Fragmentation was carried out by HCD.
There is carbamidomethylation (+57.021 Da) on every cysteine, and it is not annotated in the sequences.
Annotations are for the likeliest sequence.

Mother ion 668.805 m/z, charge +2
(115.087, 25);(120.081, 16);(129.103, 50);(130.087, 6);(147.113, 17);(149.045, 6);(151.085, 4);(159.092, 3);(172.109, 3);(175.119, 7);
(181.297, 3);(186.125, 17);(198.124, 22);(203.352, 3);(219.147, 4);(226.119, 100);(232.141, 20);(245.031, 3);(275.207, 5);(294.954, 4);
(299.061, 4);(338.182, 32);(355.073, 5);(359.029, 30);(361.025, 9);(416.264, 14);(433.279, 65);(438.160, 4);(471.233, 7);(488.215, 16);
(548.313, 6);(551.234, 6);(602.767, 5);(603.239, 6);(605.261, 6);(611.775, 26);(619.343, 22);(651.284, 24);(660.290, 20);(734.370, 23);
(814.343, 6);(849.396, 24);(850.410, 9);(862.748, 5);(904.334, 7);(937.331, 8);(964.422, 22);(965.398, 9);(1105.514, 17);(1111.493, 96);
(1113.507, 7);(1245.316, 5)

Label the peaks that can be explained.
147.113 -> y1 | 275.207 -> y2 | 433.279 -> y4 | 619.343 -> y6 | 734.370 -> y7 | 849.396 -> y8 | 964.422 -> y9 | 1111.493 -> y10 | 226.119 -> b2 | 488.215 -> b4 | 603.239 -> b5 | 904.334 -> b8 | 129.103 -> y1-H2O | 130.087 -> y1-NH3 | 198.124 -> a2 | 660.290 -> parent-NH3^2 | 186.125 -> internal GK | 120.081 -> immonium F

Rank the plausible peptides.
PQFDDDADTGKK - secure, 99%

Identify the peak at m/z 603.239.
The peak at m/z 603.239 belongs to b5, i.e. the first 5 residues (PQFDD), charge 1+.